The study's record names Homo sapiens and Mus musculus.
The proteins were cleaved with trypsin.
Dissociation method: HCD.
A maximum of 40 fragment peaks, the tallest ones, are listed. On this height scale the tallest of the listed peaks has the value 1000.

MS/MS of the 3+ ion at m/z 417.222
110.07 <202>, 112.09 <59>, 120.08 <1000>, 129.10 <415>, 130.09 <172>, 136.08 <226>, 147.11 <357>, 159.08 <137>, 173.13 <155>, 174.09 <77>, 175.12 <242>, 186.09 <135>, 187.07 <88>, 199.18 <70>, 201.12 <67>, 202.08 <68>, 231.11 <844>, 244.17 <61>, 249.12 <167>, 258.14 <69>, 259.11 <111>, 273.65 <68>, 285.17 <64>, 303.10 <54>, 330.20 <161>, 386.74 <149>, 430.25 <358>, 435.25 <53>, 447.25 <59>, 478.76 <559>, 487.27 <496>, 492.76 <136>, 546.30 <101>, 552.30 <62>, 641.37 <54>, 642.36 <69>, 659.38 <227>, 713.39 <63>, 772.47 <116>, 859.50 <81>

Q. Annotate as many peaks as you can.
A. 112.09 -> immonium R-17 | 120.08 -> immonium F | 129.10 -> y1-18 | 130.09 -> y1-17 | 147.11 -> y1 | 173.13 -> SL-28 internal | 174.09 -> NS-28 internal | 201.12 -> SL internal | 202.08 -> NS internal | 249.12 -> a2 | 258.14 -> y2-18 | 259.11 -> b2-18 | 273.65 -> y4^2 | 330.20 -> y5^2 | 386.74 -> y6^2 | 430.25 -> y7^2 | 478.76 -> y8-17^2 | 487.27 -> y8^2 | 546.30 -> y4 | 641.37 -> y5-18 | 659.38 -> y5 | 772.47 -> y6 | 859.50 -> y7

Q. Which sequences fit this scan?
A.
* EFNSLIRNEK (secure)

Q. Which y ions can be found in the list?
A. y1, y4, y5, y6, y7 and y8.

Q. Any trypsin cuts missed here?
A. It contains 1, located after R7.